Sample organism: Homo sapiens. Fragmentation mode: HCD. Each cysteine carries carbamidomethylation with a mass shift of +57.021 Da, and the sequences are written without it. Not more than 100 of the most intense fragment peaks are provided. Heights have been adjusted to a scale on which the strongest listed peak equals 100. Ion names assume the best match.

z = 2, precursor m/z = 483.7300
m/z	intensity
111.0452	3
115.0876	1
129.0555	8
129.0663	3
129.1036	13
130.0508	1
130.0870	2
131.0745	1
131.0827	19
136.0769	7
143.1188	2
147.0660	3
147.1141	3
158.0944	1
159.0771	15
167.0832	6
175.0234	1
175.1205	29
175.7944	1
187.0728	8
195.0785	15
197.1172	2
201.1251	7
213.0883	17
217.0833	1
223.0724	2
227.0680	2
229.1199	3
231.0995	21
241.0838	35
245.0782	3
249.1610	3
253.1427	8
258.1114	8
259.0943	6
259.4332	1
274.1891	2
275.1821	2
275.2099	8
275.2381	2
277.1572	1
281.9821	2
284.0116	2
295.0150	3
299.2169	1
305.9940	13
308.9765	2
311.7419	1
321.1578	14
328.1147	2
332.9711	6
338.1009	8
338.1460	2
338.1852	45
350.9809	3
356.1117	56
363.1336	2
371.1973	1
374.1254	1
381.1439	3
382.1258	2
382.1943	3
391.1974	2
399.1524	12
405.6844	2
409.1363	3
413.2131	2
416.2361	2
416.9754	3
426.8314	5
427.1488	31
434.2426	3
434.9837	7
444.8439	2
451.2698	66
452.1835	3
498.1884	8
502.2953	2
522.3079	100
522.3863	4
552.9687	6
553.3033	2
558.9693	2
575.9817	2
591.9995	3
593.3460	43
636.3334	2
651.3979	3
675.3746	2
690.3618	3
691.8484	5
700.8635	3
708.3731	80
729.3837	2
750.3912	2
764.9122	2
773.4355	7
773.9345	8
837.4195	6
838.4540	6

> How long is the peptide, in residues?
It contains 8 residues.

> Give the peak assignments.
136.08  imm. Y
158.09  y1-NH3
159.08  int. DA-CO
175.12  y1
187.07  int. DA
217.08  int. ED-CO
227.07  int. ED-H2O
231.10  a2
241.08  b2-H2O
245.08  int. ED
249.16  int. LY-CO
253.14  y4-NH3(2+)
258.11  int. DAA
259.09  b2
277.16  int. LY
321.16  y2-NH3
338.19  y2
356.11  b3-H2O
371.20  int. DAAL
374.13  b3
427.15  b4-H2O
434.24  y3-NH3
451.27  y3
498.19  b5-H2O
522.31  y4
593.35  y5
690.36  y6-H2O
708.37  y6
837.42  y7

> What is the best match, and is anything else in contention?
{"EEDAALYR": "probable, 90%"}